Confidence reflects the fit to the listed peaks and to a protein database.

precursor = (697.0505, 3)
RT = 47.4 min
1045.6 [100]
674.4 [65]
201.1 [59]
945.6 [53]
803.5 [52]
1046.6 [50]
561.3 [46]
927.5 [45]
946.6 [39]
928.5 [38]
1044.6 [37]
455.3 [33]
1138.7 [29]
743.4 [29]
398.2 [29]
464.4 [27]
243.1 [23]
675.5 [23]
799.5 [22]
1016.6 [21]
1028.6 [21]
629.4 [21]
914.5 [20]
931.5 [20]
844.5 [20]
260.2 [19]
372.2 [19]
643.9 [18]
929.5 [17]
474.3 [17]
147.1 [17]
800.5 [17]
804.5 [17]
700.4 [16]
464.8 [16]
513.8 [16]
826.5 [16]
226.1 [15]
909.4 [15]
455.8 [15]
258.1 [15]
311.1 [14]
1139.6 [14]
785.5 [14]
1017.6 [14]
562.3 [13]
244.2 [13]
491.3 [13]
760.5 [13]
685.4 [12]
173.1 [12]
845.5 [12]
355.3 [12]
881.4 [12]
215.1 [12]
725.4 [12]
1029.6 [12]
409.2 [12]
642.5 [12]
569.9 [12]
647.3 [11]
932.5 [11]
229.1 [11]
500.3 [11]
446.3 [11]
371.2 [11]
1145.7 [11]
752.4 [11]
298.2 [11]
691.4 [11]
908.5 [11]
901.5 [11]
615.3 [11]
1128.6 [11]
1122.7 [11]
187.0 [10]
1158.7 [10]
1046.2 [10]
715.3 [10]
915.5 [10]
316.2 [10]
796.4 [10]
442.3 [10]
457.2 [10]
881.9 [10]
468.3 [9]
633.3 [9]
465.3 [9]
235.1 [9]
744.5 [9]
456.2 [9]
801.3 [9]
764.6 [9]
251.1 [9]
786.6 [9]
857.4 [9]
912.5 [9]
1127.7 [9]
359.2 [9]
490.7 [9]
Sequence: GALRPFTTTVNQELSDVLK
Confidence: 99%
PTMs: none
Formula: C92H153N25O30
Theoretical neutral mass: 2088.1215 Da
Precursor error: +3.9 ppm
Explained intensity: 46%
Bond coverage: 15 of 18
From protein: Short-chain dehydrogenase/reductase SDR (Nmar_1043, A9A3K7)
Protein's organism: Nitrosopumilus maritimus
Precursor neutral mass: 2088.130 Da
Residues the ladder does not order: A2-R4, P5-F6
Labelled peaks: 1045.6 y9 | 674.4 y6 | 945.6 b9 | 803.5 y7 | 561.3 y5 | 927.5 b9-H2O | 946.6 b9 M+1 | 1044.6 b10 | 743.4 b7 | 398.2 b4 | 675.5 y6 M+1 | 1016.6 y18++ | 914.5 y8-NH3 | 931.5 y8 | 844.5 b8 | 260.2 y2 | 372.2 b7++ | 643.9 b12++ | 474.3 y4 | 147.1 y1 | 804.5 y7 M+1 | 826.5 b8-H2O | 785.5 y7-H2O | 562.3 y5 M+1 | 845.5 b8 M+1 | 725.4 b7-H2O | 642.5 b6 | 932.5 y8 M+1 | 1158.7 b11 | 744.5 b7 M+1 | 786.6 y7-H2O M+1 | 359.2 y3

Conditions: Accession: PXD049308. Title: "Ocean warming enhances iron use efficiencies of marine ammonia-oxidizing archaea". Source organism: Nitrosopumilus maritimus SCM1. Sample conditions: strain: SCM1; material: whole cells; medium: trace metal clean medium with 1 mM ammonia. The proteins were cleaved with trypsin. Instrument = Orbitrap Fusion. MS2 resolution: low (0.5 m/z tolerance).